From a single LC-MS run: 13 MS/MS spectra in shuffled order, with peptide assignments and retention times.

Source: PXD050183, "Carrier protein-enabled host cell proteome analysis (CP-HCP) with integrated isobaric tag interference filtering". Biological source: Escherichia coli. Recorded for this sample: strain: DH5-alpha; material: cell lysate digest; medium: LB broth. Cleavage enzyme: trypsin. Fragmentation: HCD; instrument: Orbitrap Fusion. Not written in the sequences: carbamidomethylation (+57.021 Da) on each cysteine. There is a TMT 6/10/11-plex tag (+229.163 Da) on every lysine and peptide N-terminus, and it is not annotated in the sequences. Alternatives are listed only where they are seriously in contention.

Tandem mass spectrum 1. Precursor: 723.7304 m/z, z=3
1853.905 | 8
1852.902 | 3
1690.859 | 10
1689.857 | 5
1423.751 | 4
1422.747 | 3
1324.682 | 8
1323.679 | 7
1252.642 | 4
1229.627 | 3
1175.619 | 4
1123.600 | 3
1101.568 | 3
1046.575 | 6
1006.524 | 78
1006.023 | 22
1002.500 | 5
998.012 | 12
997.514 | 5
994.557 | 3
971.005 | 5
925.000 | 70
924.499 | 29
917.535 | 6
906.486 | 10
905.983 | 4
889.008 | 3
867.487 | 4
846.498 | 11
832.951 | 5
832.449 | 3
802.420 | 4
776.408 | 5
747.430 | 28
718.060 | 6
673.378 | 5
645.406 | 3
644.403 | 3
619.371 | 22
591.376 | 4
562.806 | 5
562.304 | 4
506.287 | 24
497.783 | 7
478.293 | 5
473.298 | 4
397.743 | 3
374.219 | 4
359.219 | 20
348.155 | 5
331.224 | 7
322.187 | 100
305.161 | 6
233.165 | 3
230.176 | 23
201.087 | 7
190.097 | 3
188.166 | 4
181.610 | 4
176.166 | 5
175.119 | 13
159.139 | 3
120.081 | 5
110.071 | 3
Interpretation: EFIQVAEEAEKDFR
Assignment confidence: very strong, 99%
Other contenders: none close
Matched peaks: y1 175.12, y2 322.19, y4++ 397.74, y6 994.56, y6++ 497.78, y7 1123.60, y7++ 562.30, y8 1252.64, y9 1323.68, y10 1422.75, y12++ 832.45, y13++ 905.98, b1 359.22, b2 506.29, b3 619.37, b4 747.43, b5 846.50, b6 917.54, b7 1046.58, b8 1175.62, b12++ 924.50, y2-NH3 305.16, y5-NH3 906.49, b9-NH3 1229.63, a1 331.22, a2 478.29, a3 591.38, prec-NH3+++ 718.06, int. AE 201.09, int. AEKD 673.38, F immonium 120.08, y7++ isotope 562.81, y12++ isotope 832.95, y9 isotope 1324.68, y10 isotope 1423.75
RT: 86.1 min

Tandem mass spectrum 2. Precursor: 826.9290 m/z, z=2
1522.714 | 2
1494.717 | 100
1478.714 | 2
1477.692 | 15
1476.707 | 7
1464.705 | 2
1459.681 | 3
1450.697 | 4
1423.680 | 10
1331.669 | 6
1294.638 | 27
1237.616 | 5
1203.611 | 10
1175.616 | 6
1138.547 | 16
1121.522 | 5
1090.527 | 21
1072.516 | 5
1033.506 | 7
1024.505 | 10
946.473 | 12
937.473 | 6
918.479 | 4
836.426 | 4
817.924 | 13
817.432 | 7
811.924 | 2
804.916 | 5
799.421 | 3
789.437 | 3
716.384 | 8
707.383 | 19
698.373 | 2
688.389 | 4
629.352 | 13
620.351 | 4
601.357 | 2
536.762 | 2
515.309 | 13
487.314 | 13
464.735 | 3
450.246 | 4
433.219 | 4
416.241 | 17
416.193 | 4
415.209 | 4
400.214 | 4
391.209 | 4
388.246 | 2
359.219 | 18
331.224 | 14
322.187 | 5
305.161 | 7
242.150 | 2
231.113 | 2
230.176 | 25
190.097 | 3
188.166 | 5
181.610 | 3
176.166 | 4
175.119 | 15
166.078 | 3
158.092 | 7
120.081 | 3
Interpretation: EGVNSTESGLQFR
Assignment confidence: very strong, 99%
Other contenders: none close
Matched peaks: y1 175.12, y2 322.19, y3 450.25, y5 620.35, y6 707.38, y7 836.43, y8 937.47, y9 1024.51, y10 1138.55, y11 1237.62, y12 1294.64, b1 359.22, b2 416.24, b3 515.31, b4 629.35, b5 716.38, b6 817.43, b7 946.47, b8 1033.51, b9 1090.53, b10 1203.61, b11 1331.67, b12 1478.71, y1-NH3 158.09, y2-NH3 305.16, y3-NH3 433.22, y10-NH3 1121.52, b5-H2O 698.37, b6-H2O 799.42, b9-H2O 1072.52, a1 331.22, a2 388.25, a3 487.31, a7 918.48, a10 1175.62, prec-H2O++ 817.92, int. LQ 242.15, F immonium 120.08
RT: 10.1 min

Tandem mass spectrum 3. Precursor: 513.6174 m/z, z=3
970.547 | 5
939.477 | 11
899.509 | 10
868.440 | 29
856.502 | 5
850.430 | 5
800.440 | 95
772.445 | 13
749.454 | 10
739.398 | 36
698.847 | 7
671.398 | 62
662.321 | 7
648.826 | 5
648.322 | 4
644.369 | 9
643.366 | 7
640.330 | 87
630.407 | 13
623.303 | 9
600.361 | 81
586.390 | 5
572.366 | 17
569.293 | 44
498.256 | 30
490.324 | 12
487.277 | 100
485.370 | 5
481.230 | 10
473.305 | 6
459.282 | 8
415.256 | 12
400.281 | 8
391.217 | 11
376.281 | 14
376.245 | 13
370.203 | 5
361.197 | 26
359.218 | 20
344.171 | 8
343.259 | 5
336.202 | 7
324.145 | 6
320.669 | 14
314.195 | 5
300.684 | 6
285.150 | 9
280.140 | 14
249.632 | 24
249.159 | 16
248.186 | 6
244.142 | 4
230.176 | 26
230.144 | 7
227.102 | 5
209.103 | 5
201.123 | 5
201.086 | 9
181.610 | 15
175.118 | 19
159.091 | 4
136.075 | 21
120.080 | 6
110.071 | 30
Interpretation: EQLAEVAAHWR
Assignment confidence: very strong, 99%
Other contenders: none close
Matched peaks: y1 175.12, y2 361.20, y3 498.26, y3++ 249.63, y4 569.29, y4++ 285.15, y5 640.33, y5++ 320.67, y6 739.40, y6++ 370.20, y7 868.44, y8 939.48, b3 600.36, b4 671.40, b5 800.44, b6 899.51, b7 970.55, y2-NH3 344.17, y3-NH3 481.23, y5-NH3 623.30, y7-H2O 850.43, int. AE 201.09, int. AH 209.10, int. AAH 280.14, int. HW 324.15, H immonium 110.07, W immonium 159.09
RT: 21.1 min

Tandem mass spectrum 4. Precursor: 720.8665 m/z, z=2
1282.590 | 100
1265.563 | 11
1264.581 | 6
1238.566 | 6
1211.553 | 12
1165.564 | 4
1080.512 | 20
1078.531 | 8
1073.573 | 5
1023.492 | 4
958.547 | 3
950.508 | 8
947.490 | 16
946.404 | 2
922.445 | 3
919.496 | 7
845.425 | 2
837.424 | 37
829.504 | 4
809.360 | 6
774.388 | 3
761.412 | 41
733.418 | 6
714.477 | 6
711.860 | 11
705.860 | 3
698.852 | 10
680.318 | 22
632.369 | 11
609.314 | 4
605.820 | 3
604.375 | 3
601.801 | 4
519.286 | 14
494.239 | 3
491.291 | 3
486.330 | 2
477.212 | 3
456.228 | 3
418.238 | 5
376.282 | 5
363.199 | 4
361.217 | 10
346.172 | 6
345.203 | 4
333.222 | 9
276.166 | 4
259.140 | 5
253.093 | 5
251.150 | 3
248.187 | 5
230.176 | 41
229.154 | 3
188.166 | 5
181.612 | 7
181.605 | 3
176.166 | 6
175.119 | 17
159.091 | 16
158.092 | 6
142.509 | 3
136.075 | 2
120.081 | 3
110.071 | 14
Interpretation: MGTIEWMSTR
Assignment confidence: very strong, 99%
Other contenders: none close
Matched peaks: y1 175.12, y2 276.17, y3 363.20, y4 494.24, y5 680.32, y6 809.36, y7 922.45, y8 1023.49, y9 1080.51, b2 418.24, b3 519.29, b4 632.37, b5 761.41, b6 947.49, b7 1078.53, b8 1165.56, y1-NH3 158.09, y2-NH3 259.14, y3-NH3 346.17, y4-NH3 477.21, a3 491.29, a6 919.50, prec-H2O++ 711.86, W immonium 159.09
RT: 38.5 min

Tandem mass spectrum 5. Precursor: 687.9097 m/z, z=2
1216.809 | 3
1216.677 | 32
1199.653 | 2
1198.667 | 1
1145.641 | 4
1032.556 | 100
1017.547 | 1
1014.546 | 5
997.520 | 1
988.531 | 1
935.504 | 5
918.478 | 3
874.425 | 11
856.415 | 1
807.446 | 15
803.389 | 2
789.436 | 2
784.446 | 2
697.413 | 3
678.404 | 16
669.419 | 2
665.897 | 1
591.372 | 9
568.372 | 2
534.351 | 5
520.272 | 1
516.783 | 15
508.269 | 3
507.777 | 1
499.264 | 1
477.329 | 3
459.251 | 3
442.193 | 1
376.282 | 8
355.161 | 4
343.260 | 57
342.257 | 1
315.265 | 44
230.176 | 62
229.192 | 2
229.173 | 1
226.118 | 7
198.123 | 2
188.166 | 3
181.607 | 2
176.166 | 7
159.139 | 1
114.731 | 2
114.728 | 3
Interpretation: IPQESGGTK
Assignment confidence: very strong, 99%
Other contenders: none close
Matched peaks: y1 376.28, y2 477.33, y3 534.35, y4 591.37, y5 678.40, y6 807.45, y7 935.50, y8 1032.56, y8++ 516.78, b1 343.26, b3 568.37, b4 697.41, b5 784.45, y6-H2O 789.44, y7-NH3 918.48, y7-H2O++ 459.25, y8-H2O 1014.55, y8-H2O++ 507.78, y8-NH3++ 508.27, a1 315.27, a4 669.42, int. PQ-CO 198.12, int. PQ 226.12
RT: 5.9 min

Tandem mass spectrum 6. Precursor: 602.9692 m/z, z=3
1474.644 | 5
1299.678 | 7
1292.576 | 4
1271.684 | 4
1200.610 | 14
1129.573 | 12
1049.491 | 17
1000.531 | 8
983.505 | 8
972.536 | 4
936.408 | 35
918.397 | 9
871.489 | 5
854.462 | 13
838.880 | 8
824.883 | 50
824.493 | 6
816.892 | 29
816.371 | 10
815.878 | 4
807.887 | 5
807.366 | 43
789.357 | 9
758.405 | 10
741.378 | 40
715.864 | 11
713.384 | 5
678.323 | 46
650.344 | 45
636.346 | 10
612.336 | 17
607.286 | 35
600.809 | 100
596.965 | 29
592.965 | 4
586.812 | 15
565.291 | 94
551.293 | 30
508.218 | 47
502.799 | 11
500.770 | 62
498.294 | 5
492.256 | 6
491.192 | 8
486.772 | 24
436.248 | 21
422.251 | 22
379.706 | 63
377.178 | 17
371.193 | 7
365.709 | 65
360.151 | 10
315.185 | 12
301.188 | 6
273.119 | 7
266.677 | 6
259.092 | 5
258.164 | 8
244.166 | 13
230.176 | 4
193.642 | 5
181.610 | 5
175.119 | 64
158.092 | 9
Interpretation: RENELEEAVMSDR
Assignment confidence: very strong, 99%
Other contenders: none close
Matched peaks: y1 175.12, y3 377.18, y4 508.22, y5 607.29, y6 678.32, y7 807.37, y8 936.41, y9 1049.49, y11 1292.58, b1++ 193.64, b2++ 258.16, b3++ 315.19, b4 758.41, b4++ 379.71, b5 871.49, b5++ 436.25, b6 1000.53, b6++ 500.77, b7 1129.57, b7++ 565.29, b8 1200.61, b8++ 600.81, b9 1299.68, b9++ 650.34, b10++ 715.86, b12++ 816.89, y1-NH3 158.09, y2-NH3 273.12, y3-NH3 360.15, y4-NH3 491.19, y7-H2O 789.36, y8-H2O 918.40, b2-NH3 498.29, b3-NH3 612.34, b4-NH3 741.38, b4-NH3++ 371.19, b5-NH3 854.46, b6-NH3 983.51, b6-NH3++ 492.26, b12-H2O++ 807.89, a6 972.54, a9 1271.68, prec-H2O+++ 596.97, int. EE 259.09
RT: 9.9 min

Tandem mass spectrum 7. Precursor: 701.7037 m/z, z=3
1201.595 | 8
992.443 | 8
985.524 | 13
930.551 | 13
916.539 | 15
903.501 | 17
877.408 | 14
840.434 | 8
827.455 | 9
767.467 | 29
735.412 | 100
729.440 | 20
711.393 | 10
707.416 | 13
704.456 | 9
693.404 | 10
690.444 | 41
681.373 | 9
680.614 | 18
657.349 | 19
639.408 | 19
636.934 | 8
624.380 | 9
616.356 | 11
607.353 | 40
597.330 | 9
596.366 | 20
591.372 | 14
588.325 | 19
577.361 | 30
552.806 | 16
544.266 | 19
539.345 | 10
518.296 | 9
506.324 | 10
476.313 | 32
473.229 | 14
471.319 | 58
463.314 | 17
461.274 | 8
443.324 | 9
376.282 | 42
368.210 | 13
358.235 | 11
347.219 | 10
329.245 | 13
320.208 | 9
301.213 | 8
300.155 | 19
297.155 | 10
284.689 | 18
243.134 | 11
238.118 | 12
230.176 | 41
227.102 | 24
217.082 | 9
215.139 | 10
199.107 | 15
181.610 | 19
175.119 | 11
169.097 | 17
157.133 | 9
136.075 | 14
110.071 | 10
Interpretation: IYALPEMSEEDGYK
Assignment confidence: very strong, 99%
Other contenders: none close
Matched peaks: y1 376.28, y2 539.35, y3 596.37, y4 711.39, y5 840.43, b2 506.32, b3 577.36, b4 690.44, b6 916.54, Y immonium 136.08
RT: 69.6 min

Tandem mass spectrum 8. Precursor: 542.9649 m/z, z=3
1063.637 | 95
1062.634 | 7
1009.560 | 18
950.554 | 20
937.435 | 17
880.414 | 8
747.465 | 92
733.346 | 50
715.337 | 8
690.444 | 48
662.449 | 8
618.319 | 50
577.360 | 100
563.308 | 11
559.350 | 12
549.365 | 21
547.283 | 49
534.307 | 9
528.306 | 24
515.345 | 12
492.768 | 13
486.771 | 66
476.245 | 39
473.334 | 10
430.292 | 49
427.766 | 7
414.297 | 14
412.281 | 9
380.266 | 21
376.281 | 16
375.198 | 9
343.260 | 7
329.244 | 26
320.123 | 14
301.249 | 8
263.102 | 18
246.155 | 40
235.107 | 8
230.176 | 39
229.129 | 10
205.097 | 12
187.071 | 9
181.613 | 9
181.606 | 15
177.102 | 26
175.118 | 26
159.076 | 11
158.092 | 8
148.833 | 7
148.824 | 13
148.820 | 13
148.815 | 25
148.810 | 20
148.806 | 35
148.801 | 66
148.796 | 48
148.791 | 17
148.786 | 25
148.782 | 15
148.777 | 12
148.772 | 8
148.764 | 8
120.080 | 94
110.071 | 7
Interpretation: VTFLGFDAATEAR
Assignment confidence: very strong, 99%
Other contenders: none close
Matched peaks: y1 175.12, y2 246.16, y3 375.20, y4 476.25, y5 547.28, y6 618.32, y7 733.35, y8 880.41, y9 937.44, b4 690.44, b5 747.47, b7 1009.56, y1-NH3 158.09, y2-NH3 229.13, y7-H2O 715.34, int. DA-CO 159.08, int. GF-CO 177.10, int. DA 187.07, int. GF 205.10, int. FD-CO 235.11, int. FD 263.10, int. GFD 320.12, F immonium 120.08
RT: 78.2 min

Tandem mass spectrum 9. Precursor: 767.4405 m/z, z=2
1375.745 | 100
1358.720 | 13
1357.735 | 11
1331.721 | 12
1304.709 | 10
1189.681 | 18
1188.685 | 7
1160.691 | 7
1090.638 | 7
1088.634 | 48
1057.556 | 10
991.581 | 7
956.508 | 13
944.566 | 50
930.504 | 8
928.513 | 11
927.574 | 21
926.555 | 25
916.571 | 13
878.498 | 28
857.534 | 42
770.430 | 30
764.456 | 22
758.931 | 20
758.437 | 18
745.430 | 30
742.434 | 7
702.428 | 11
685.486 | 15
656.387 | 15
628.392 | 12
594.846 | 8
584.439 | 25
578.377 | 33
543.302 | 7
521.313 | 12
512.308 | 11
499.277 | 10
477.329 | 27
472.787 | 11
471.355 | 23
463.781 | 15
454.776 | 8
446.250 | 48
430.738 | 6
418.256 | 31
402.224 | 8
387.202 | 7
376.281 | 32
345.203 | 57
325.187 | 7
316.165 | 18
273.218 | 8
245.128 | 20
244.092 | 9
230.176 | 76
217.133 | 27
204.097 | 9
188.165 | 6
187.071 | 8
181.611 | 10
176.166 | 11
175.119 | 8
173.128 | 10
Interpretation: DTPINWTTK
Assignment confidence: very strong, 99%
Other contenders: none close
Matched peaks: y1 376.28, y2 477.33, y3 578.38, y4 764.46, y5 878.50, y6 991.58, y7 1088.63, y8 1189.68, b1 345.20, b2 446.25, b3 543.30, b4 656.39, b5 770.43, b6 956.51, b7 1057.56, a2 418.26, a4 628.39, a5 742.43, a6 928.51, prec-H2O++ 758.44, prec-NH3++ 758.93, int. PIN 325.19
RT: 23.3 min

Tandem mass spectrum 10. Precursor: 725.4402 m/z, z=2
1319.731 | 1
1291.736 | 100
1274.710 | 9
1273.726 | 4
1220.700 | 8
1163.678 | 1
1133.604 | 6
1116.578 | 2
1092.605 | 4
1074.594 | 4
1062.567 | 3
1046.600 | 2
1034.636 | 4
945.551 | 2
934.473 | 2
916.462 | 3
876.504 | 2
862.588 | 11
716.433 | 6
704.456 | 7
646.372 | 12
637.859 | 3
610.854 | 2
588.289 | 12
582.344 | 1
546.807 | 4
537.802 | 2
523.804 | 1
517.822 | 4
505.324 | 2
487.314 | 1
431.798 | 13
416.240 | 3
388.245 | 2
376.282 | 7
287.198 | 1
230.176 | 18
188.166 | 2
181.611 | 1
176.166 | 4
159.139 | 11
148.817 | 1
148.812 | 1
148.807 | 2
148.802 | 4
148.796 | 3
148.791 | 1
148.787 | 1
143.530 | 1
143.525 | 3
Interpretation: GEGDKEK
Assignment confidence: very strong, 99%
Other contenders: none close
Matched peaks: y1 376.28, y2 505.32, y3 862.59, y5 1034.64, y5++ 517.82, y6 1163.68, y6++ 582.34, b1 287.20, b2 416.24, b4 588.29, b5 945.55, b6 1074.59, b6++ 537.80, y2-H2O 487.31, a2 388.25, a6 1046.60, prec-H2O++ 716.43
RT: 4.2 min

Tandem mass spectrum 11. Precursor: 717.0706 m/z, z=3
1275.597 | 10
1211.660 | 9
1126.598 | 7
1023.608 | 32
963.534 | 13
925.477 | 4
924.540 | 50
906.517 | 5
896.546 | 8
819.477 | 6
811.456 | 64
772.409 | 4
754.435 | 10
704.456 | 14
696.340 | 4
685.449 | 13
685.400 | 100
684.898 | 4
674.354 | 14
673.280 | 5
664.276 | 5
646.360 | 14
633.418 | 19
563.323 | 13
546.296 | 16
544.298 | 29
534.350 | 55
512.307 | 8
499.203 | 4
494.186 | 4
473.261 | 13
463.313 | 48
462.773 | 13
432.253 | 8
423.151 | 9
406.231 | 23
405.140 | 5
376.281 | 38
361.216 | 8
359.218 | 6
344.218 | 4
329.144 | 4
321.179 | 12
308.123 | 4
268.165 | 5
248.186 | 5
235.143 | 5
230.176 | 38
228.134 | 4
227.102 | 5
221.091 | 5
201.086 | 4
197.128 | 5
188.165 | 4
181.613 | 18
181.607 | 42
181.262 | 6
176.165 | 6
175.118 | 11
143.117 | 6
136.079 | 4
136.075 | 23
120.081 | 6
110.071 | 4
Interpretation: NEAPLGIVYGSDAVASK
Assignment confidence: very strong, 99%
Other contenders: none close
Matched peaks: y1 376.28, y2 463.31, y3 534.35, y4 633.42, y5 704.46, y6 819.48, y7 906.52, y8 963.53, y9 1126.60, b1 344.22, b2 473.26, b3 544.30, b5 754.44, b6 811.46, b7 924.54, b8 1023.61, a7 896.55, int. EA 201.09, int. YG 221.09, Y immonium 136.08
RT: 59.5 min

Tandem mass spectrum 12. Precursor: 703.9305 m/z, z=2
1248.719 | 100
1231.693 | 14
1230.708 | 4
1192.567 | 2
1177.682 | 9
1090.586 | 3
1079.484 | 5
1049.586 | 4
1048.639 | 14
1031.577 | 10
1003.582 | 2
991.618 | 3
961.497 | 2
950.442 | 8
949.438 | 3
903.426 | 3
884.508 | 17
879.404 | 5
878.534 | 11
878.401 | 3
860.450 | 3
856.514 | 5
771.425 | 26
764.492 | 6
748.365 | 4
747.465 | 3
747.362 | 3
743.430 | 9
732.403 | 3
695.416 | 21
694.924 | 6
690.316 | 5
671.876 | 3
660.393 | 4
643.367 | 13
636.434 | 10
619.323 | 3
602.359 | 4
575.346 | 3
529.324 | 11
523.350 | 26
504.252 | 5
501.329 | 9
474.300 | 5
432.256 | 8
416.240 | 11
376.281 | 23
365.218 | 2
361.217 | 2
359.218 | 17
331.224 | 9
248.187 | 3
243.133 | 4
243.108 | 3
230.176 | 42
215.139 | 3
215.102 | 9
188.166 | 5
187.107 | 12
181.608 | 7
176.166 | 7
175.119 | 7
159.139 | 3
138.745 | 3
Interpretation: EGLNQIFK
Assignment confidence: very strong, 99%
Other contenders: none close
Matched peaks: y1 376.28, y2 523.35, y3 636.43, y4 764.49, y5 878.53, y6 991.62, y7 1048.64, b1 359.22, b2 416.24, b3 529.32, b4 643.37, b5 771.43, b6 884.51, b7 1031.58, y4-NH3 747.47, a1 331.22, a3 501.33, a5 743.43, a6 856.51, a7 1003.58, prec-H2O++ 694.92, prec-NH3++ 695.42, int. NQ 243.11
RT: 38.2 min

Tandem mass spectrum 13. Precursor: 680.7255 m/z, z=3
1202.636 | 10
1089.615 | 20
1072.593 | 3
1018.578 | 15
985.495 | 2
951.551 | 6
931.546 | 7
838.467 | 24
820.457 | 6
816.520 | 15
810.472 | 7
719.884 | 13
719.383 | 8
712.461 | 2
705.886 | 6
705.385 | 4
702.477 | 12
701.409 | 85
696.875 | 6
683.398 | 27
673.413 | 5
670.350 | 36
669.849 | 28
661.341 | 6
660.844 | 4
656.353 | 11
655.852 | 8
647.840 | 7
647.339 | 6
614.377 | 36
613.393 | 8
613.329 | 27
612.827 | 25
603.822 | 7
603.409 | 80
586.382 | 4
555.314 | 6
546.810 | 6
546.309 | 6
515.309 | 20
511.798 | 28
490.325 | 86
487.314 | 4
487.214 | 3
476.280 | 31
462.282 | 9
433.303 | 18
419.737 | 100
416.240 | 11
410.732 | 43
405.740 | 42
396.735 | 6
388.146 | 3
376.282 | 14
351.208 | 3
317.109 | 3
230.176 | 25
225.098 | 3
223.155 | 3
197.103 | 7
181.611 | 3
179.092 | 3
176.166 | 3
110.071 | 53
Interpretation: GEVVSHIASDNVLGGK
Assignment confidence: very strong, 99%
Other contenders: none close
Matched peaks: y1 376.28, y2 433.30, y3 490.33, y4 603.41, y5 702.48, y6 816.52, y7 931.55, y8 1018.58, y9 1089.62, b2 416.24, b3 515.31, b4 614.38, b5 701.41, b6 838.47, b6++ 419.74, b7 951.55, b7++ 476.28, b8++ 511.80, b9++ 555.31, b10++ 612.83, b11++ 669.85, b12++ 719.38, y4-NH3 586.38, y9-NH3 1072.59, y12-NH3++ 705.39, b5-H2O 683.40, b6-H2O 820.46, b6-H2O++ 410.73, b9-H2O++ 546.31, b10-H2O++ 603.82, b11-H2O++ 660.84, b11-NH3++ 661.34, a3 487.31, a5 673.41, a6 810.47, int. SH-CO 197.10, int. SH 225.10, int. SDN 317.11, int. ASDN 388.15, H immonium 110.07, b9-H2O++ isotope 546.81, b10++ isotope 613.33, b11++ isotope 670.35, y12-NH3++ isotope 705.89, b12++ isotope 719.88
RT: 24.5 min